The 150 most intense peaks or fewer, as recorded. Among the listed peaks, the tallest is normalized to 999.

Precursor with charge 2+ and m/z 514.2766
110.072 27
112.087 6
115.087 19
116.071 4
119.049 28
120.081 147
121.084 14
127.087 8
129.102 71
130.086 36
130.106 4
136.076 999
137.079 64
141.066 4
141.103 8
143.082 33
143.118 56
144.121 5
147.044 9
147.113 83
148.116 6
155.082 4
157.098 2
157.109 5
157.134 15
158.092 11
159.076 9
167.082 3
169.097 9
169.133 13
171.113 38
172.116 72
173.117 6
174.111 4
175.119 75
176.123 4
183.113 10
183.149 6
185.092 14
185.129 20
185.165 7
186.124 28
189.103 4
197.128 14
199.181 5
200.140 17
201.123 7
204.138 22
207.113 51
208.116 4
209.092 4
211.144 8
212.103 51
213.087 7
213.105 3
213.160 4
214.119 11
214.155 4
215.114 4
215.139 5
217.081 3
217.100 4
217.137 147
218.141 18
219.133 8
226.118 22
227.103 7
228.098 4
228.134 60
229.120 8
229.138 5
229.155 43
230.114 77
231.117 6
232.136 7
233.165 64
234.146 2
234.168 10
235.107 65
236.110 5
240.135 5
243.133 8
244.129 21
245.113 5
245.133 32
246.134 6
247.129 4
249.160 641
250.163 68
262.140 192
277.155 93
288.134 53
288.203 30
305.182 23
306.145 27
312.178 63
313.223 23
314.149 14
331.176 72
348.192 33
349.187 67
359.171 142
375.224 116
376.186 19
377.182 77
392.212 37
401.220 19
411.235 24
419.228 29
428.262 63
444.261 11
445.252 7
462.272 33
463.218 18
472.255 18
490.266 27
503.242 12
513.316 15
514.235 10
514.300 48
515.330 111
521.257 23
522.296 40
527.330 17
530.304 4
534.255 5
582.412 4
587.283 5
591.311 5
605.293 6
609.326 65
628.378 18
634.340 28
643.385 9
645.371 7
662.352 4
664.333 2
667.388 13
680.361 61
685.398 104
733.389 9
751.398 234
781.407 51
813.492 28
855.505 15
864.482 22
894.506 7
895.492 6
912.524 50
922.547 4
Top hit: YIAASFIDK [99%]
Modified residues: none; Formula: C49H74N10O14; Theoretical neutral mass: 1026.5386 Da; Matched intensity: 62%; Measured neutral mass: 1026.539 Da
Assignments: {"147.113": "y(1)", "262.140": "y(2)", "375.224": "y(3)", "522.296": "y(4)", "609.326": "y(5)", "680.361": "y(6)", "751.398": "y(7)", "864.482": "y(8)", "277.155": "b(2)", "348.192": "b(3)", "419.228": "b(4)", "129.102": "y(1)-H2O", "130.086": "y(1)-NH3", "244.129": "y(2)-H2O", "245.113": "y(2)-NH3", "591.311": "y(5)-H2O", "662.352": "y(6)-H2O", "733.389": "y(7)-H2O", "401.220": "b(4)-H2O", "249.160": "a(2)", "115.087": "int. AA-CO", "141.066": "int. AS-H2O", "143.082": "int. AA", "157.134": "int. IA-CO", "159.076": "int. AS", "185.129": "int. IA", "201.123": "int. ID-CO", "207.113": "int. SF-CO", "212.103": "int. AAS-H2O", "229.120": "int. ID", "230.114": "int. AAS", "235.107": "int. SF", "288.134": "int. ASF-H2O", "306.145": "int. ASF", "376.186": "int. FID", "377.182": "int. AASF", "463.218": "int. SFID", "120.081": "F immonium", "136.076": "Y immonium", "121.084": "F immonium isotope", "130.106": "y(1)-H2O isotope", "137.079": "Y immonium isotope", "148.116": "y(1) isotope", "208.116": "int. SF-CO isotope", "213.105": "int. AAS-H2O isotope", "231.117": "int. AAS isotope", "236.110": "int. SF isotope", "250.163": "a(2) isotope"}

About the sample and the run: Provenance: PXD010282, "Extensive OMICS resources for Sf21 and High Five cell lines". The study covers Spodoptera frugiperda and Trichoplusia ni. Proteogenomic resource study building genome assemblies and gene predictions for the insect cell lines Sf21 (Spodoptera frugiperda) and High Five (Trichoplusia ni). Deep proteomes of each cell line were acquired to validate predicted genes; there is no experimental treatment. Sample conditions: strain: Sf21; material: cells; extract: tryptic peptides, high pH reversed-phase prefractionated; method: MaxQuant Andromeda peak list, HCD FTMS. The digestion used trypsin. These are deconvoluted peaks, so an ion of higher charge, the precursor included, can appear at its 1+ m/z.